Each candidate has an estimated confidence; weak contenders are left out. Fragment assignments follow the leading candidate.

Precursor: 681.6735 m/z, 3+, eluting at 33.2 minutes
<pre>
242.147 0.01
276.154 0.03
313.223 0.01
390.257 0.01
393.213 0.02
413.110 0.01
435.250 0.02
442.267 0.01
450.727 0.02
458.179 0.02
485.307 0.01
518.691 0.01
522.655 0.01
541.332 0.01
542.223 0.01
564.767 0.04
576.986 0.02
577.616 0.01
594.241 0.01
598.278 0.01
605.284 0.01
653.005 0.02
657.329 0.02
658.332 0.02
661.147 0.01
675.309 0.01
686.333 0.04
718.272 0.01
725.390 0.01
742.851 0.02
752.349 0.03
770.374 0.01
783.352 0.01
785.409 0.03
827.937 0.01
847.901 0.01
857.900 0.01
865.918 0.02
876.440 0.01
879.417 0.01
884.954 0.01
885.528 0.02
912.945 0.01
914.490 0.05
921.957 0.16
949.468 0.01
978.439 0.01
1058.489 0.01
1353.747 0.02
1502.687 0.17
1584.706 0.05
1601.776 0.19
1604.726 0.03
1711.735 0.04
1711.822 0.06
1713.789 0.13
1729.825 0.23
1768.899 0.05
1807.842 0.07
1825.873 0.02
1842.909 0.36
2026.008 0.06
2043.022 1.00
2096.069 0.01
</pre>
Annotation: y2 276.154, y5 657.329, y6 785.409, y6^2+ 393.213, y7^2+ 450.727, y9^2+ 564.767, y11^2+ 686.333, y12 1502.687, y13 1601.776, y14 1729.825, y15 1842.909, y15^2+ 921.957, b4 442.267, b5 541.332, y12-18^2+ 742.851, y13-17 1584.706, y14-18 1711.822, y15-17 1825.873, y15-18^2+ 912.945, parent 2043.022
Candidates:
  SLLQVMKDNNDKAFYEK (0.90)
Elemental formula: C90H143N23O29S
Error: -7.6 ppm
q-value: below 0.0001
Taxon: Flavobacterium johnsoniae
Residues whose order the peaks leave open: S1-L2, K7-D8, A13-Y15, E16-K17

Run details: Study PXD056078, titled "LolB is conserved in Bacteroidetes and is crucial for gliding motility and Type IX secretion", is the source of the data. Sample origin: Flavobacterium johnsoniae. The peptides come from proteins digested with trypsin. Run on timsTOF Pro.